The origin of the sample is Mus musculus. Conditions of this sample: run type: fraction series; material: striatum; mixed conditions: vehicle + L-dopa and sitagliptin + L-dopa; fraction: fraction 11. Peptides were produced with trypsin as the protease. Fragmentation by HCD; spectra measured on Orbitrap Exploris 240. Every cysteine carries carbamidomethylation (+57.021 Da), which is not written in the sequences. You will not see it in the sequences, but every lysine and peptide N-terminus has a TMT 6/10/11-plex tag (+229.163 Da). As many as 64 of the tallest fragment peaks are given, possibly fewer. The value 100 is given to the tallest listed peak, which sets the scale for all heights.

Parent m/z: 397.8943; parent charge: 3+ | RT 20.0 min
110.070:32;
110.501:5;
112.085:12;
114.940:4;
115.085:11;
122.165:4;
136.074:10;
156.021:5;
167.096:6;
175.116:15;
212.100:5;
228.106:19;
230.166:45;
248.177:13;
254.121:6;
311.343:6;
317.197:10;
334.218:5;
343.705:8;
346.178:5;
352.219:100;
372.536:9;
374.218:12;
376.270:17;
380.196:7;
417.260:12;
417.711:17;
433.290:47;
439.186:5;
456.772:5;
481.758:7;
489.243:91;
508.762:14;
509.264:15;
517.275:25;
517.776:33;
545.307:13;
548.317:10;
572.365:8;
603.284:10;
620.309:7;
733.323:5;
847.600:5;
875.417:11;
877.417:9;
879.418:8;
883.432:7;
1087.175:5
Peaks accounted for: 376.270 = y1, 433.290 = y2, 352.219 = y4++, 317.197 = b1, 374.218 = b2, 489.243 = b3, 603.284 = b4, 380.196 = b5++, 572.365 = y3-NH3, 343.705 = y4-NH3++, 112.085 = immonium R-NH3, 230.166 = tag ion
Peptide matches:
- SGDNRGK (near certain, 99%)
PTMs: only the fixed ones; Calculated mass: 1190.6773 Da; Matched intensity: 50%; Cleavages seen: 6 of 6; Neutral mass: 1190.661 Da